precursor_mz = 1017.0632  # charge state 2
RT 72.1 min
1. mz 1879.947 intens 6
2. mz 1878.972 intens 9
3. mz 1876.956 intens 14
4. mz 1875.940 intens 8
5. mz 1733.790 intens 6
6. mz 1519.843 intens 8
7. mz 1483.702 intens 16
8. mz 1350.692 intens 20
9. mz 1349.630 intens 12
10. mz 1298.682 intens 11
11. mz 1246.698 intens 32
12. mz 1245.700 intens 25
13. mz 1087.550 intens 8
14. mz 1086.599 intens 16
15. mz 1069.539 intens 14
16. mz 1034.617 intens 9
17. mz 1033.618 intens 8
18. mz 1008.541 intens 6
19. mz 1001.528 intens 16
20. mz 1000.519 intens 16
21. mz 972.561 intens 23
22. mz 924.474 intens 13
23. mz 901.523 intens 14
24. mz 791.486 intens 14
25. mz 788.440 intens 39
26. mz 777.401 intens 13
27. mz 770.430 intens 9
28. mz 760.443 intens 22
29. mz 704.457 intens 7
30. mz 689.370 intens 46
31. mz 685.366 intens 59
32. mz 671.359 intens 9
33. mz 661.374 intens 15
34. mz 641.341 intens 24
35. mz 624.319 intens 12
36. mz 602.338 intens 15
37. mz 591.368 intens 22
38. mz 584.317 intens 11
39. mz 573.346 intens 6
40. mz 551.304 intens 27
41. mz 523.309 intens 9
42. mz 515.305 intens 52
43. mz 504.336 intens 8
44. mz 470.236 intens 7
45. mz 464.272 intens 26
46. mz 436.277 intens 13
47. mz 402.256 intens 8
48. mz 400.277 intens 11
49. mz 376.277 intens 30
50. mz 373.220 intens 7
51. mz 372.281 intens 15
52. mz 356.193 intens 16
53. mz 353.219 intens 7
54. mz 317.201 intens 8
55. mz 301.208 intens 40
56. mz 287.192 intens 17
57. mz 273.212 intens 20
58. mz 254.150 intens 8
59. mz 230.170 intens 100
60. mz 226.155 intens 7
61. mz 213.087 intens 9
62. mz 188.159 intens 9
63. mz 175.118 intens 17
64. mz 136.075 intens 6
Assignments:
ion	m/z
y1 +K[+229.1629]	376.28
y2 +Q	504.34
y3 +S	591.37
y4 +L	704.46
y5 +S	791.49
y7 +IE	1033.62
y9 +PD	1245.70
b1 +[+229.1629]-G	287.19
b2 +I	400.28
b3 +D	515.31
b4 +S	602.34
b5 +S	689.37
b6 +V	788.44
b8 +PD	1000.52
b5-H2O	671.36
b6-H2O	770.43
a2	372.28
a5	661.37
a6	760.44
prec-NH3 2+	1008.54
cleaved tag	230.17
b8 isotope	1001.53
y7 isotope	1034.62
y9 isotope	1246.70
Peptide: [+229.1629]-GIDSSVPDIESLSQK[+229.1629], 0.99
Modified residues: a TMT 6/10/11-plex tag on the N-terminus and a TMT 6/10/11-plex tag on K15
Matched intensity: 49%
Cleavages seen: 12 of 14
Observed mass: 2032.112 Da

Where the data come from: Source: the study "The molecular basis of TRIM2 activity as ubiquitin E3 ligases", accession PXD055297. Species in the dataset: Homo sapiens and Mus musculus. Conditions of this sample: method: TMT isobaric labelling, high pH reversed-phase fractionation, nanoLC-MS/MS DDA; fraction: fraction 11. The peptides come from proteins digested with trypsin. Fragmentation method: HCD.